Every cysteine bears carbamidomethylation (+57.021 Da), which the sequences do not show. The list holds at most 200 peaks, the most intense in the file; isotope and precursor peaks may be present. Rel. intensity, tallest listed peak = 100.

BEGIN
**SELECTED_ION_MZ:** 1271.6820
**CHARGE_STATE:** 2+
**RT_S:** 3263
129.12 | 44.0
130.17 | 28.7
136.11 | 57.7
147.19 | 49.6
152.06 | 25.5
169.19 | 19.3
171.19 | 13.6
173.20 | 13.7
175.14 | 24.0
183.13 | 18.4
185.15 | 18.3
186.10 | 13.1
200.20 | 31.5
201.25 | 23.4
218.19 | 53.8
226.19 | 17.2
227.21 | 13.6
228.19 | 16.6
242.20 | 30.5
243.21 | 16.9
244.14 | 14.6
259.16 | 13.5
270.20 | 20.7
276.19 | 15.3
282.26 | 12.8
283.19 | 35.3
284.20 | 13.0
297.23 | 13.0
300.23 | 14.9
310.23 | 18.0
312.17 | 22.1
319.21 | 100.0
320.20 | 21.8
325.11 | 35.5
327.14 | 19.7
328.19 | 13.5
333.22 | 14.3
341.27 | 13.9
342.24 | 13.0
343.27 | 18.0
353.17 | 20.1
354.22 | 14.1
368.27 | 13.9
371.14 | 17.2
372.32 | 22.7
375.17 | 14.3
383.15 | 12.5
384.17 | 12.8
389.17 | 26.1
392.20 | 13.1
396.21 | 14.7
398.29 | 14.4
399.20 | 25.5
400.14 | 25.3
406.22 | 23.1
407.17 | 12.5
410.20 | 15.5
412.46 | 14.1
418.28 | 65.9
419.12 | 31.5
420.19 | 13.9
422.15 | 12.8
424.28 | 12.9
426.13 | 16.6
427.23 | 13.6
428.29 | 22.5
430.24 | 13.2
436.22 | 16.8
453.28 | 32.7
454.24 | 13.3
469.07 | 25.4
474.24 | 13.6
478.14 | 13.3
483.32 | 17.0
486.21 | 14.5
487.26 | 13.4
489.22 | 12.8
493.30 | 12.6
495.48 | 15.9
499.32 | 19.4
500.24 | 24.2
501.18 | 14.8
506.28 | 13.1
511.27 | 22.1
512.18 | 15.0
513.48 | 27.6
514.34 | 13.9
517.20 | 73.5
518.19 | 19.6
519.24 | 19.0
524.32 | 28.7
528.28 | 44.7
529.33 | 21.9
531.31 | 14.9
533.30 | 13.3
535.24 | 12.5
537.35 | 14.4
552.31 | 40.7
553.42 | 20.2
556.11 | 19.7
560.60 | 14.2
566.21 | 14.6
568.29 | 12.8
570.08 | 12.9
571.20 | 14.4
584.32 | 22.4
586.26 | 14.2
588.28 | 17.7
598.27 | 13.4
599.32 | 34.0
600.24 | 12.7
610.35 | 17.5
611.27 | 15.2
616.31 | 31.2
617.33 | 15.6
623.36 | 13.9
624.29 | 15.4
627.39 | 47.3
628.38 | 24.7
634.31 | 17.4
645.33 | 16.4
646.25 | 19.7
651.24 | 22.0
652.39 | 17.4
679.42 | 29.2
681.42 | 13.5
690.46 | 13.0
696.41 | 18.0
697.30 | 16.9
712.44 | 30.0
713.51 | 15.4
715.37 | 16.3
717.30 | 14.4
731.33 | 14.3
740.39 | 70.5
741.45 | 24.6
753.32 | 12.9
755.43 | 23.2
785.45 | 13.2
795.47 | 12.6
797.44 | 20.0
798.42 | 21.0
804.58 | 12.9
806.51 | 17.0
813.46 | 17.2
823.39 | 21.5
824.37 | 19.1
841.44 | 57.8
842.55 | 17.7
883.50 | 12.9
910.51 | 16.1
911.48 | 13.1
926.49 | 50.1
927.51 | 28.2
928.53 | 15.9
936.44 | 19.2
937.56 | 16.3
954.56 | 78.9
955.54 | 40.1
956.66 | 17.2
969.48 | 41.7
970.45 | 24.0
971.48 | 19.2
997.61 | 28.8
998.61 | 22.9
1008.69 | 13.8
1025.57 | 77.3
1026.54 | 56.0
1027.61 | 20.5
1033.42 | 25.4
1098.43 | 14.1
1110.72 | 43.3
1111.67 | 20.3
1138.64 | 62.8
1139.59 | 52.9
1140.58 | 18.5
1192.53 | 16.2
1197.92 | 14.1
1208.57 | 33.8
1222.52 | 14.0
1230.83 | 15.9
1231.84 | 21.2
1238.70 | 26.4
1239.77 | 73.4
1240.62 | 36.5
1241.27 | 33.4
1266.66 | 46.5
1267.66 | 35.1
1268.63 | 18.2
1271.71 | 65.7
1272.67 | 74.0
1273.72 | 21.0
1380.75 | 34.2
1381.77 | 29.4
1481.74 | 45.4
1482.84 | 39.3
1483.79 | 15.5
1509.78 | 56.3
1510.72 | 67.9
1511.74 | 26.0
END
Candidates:
1. RIEEVLTLALQNEPSGM[Oxidation]QVVTAK | 99%
Intensity explained: 33%
Bonds covered: 19 of 22
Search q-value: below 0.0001
Protein: Lon protease (lon, P0A9M0)
Location: 762-784
Neutral mass: 2541.349 Da
Order not shown by the fragments: R1-I2, S15-M17
Annotated peaks: 129.12 = a1, 147.19 = y1, 200.20 = y2-H2O, 218.19 = y2, 242.20 = a2, 270.20 = b2, 319.21 = y3, 371.14 = a3, 399.20 = b3, 418.28 = y4, 499.32 = y5-H2O, 511.27 = b4-NH3, 517.20 = y5, 518.19 = y5 iso1, 528.28 = b4, 599.32 = a5, 610.35 = b5-NH3, 627.39 = b5, 645.33 = y6, 712.44 = a6, 740.39 = b6, 741.45 = b6 iso1, 813.46 = a7, 823.39 = b7-H2O, 841.44 = b7, 842.55 = b7 iso1, 936.44 = y9, 954.56 = b8, 955.54 = b8 iso1, 997.61 = a9, 1025.57 = b9, 1026.54 = b9 iso1, 1033.42 = y10, 1138.64 = b10, 1139.59 = b10 iso1, 1266.66 = b11, 1267.66 = b11 iso1, 1380.75 = b12, 1381.77 = b12 iso1, 1509.78 = b13

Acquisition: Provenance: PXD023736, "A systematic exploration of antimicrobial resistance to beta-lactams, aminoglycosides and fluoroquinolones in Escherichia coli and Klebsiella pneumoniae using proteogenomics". The sample derives from Escherichia coli. Protease used: trypsin. Acquired on Orbitrap Fusion Lumos with HCD. Expect fragment mass errors of up to 0.5 m/z.